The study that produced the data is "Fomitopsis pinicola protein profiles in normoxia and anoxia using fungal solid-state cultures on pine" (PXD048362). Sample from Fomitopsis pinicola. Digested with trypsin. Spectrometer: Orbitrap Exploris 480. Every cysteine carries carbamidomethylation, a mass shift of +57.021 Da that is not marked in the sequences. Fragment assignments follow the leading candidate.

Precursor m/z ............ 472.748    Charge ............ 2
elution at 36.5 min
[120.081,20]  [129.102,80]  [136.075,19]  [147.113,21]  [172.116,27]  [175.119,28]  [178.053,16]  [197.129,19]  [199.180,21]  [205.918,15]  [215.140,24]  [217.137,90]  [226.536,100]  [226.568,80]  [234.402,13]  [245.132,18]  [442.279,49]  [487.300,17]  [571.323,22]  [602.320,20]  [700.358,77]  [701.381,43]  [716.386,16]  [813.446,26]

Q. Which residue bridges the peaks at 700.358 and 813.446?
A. The residue matching the gap of 113.088 is leucine or isoleucine (L/I), residue mass 113.084.

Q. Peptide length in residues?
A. Length: 8 residues.

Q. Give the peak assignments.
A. 175.12 = y1; 217.14 = a2; 245.13 = b2; 442.28 = y4; 571.32 = y5; 700.36 = y6; 813.45 = y7

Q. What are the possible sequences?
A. {"MLEEPLGR": "firm"}

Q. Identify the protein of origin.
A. HSP20-like chaperone (DAEQUDRAFT_761773, A0A165TQX0, Daedalea quercina), residues 17 to 24; number of other genes with the same peptide: 1.